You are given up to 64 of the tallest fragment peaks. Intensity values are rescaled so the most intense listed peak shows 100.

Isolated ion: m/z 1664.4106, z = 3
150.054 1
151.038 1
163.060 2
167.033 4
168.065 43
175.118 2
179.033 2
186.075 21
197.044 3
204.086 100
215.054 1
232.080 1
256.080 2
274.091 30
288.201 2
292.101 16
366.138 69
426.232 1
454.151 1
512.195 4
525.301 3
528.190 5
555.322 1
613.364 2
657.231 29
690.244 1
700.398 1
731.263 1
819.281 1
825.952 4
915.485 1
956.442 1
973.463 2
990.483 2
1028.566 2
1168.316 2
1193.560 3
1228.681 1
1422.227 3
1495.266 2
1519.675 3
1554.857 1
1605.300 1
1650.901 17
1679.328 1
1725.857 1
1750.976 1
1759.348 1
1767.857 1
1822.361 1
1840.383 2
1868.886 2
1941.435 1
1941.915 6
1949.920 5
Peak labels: 175.118 is y1, 288.201 is y2, 613.364 is y5, 700.398 is y6, 915.485 is y8, 1028.566 is y9, 1228.681 is y11, 1650.901 is y15, 825.952 is y15(2+), 990.483 is b9, 555.322 is y10-H2O(2+), 973.463 is b9-NH3, 168.065 is HexNAc-2H2O, 186.075 is HexNAc-H2O, 204.086 is HexNAc, 274.091 is NeuAc-H2O, 292.101 is NeuAc, 366.138 is HexHexNAc, 512.195 is HexHexNAcFuc, 528.190 is Hex2HexNAc, 657.231 is HexHexNAcNeuAc, 1422.227 is Y1(2+), 1495.266 is Y1+Fuc(2+), 426.232 is internal-PITN, 525.301 is internal-PITNV
Peptide call: SN[Glycan:HexNAc4Hex5Fuc1NeuAc2]YTPITNVPPEVTVLTNSPVELR 90%
Modifications: an N-glycan of composition HexNAc4Hex5Fuc1NeuAc2 on N2
Molecular formula: C207H336N36O104
Calculated monoisotopic mass: 4990.2110 Da
Precursor error: -0.2 ppm
Matched intensity: 86%
Bonds covered: 8 of 23
Precursor neutral mass: 4990.210 Da
Stretches of unproven order: S1-V9, P10-V13, T14-V15, T17-N18, P20-E22

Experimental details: Protein digestion was performed with trypsin. Which fragmentation method? HCD.